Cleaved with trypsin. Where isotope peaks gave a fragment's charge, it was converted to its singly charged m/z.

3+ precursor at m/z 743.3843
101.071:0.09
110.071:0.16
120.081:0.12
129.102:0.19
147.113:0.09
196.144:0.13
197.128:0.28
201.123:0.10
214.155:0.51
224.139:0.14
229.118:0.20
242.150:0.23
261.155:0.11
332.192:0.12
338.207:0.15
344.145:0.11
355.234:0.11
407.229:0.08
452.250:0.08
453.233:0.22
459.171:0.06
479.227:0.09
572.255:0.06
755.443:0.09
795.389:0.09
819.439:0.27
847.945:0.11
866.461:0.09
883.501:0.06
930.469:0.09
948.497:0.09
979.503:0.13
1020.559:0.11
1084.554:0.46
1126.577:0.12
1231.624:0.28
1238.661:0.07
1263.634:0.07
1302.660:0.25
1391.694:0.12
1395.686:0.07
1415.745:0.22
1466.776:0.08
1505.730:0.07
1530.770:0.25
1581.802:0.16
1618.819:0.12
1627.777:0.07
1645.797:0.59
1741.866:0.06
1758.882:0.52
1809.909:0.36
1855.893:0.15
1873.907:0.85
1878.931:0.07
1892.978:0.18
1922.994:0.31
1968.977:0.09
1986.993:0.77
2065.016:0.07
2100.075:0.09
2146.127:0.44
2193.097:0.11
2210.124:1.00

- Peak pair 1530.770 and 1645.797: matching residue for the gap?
  Spacing 115.027 -> aspartate (D), residue mass 115.027.

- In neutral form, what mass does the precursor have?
  2227.131 Da, from (m/z − 1.00728) × 3.

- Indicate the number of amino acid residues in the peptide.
  It has 20 residues.

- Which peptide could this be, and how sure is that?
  {"QLLDLDDLAFHQGGLLM[Oxidation]ANK": "99%"}

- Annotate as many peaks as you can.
  101.071  a_1
110.071  imm. H
120.081  imm. F
129.102  y_1-H2O
147.113  y_1
201.123  int LD-CO
214.155  a_2
224.139  b_2-H2O
229.118  int LD
242.150  b_2
261.155  y_2
332.192  y_3
338.207  b_3-NH3
344.145  int DLD
355.234  b_3
452.250  b_4-H2O
453.233  b_4-NH3
459.171  int DLDD
479.227  y_4
755.443  y_8-CH4SO
795.389  b_7-H2O
819.439  y_8
866.461  b_16-H2O^2+
883.501  y_9-CH4SO
930.469  y_9-NH3
979.503  b_9-H2O
1020.559  y_10-CH4SO
1084.554  y_10
1126.577  b_10-H2O
1231.624  y_11
1238.661  y_12-CH4SO
1263.634  b_11-H2O
1302.660  y_12
1391.694  b_12-H2O
1415.745  y_13
1466.776  y_14-CH4SO
1505.730  b_14-H2O
1530.770  y_14
1581.802  y_15-CH4SO
1618.819  b_15-H2O
1627.777  y_15-H2O
1645.797  y_15
1741.866  y_16-NH3
1758.882  y_16
1809.909  y_17-CH4SO
1855.893  y_17-H2O
1873.907  y_17
1878.931  b_17-H2O
1922.994  y_18-CH4SO
1968.977  y_18-H2O
1986.993  y_18
2065.016  b_19-NH3
2100.075  y_19